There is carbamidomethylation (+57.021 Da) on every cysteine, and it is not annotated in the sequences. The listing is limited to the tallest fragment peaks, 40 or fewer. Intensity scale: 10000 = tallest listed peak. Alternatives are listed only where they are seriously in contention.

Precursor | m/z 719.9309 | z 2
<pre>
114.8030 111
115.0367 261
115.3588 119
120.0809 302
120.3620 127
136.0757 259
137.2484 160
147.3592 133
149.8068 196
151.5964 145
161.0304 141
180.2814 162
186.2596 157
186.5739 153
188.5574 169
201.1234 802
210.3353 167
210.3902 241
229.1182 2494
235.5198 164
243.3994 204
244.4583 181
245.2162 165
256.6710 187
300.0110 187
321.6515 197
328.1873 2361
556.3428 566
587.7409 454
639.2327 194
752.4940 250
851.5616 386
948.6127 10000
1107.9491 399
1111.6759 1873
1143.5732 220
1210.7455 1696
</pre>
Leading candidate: VEVYPVELLLVR(+10), 0.90
Molecular formula: C62[13C]6H113N11[15N]4O18; Cleavages seen: 5 of 11; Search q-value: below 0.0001; Source protein: Ubiquitin carboxyl-terminal hydrolase 11 (USP11, P51784); Position in protein: 192-203; Protein's organism: Homo sapiens; Neutral mass: 1437.847 Da; Residues the ladder does not order: V1-E2, E7-R12
Fragment matches: 752.4940 [y6] | 851.5616 [y7] | 948.6127 [y8] | 1111.6759 [y9] | 556.3428 [y9++] | 1210.7455 [y10] | 229.1182 [b2] | 328.1873 [b3] | 201.1234 [a2] | 136.0757 [imm Y]

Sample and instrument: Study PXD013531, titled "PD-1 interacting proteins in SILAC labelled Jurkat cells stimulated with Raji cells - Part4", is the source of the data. The sample under study is from Homo sapiens. Conditions of this sample: strain: Jurkat T cells with heavy-labelled Raji B cells; material: PD-1-OST affinity-purified complexes from cell lysate; extract: Strep-Tactin affinity purification. The protease here was trypsin. Acquired on Orbitrap Fusion Lumos. Fragment peaks have been charge-reduced to 1+ wherever their charge could be determined.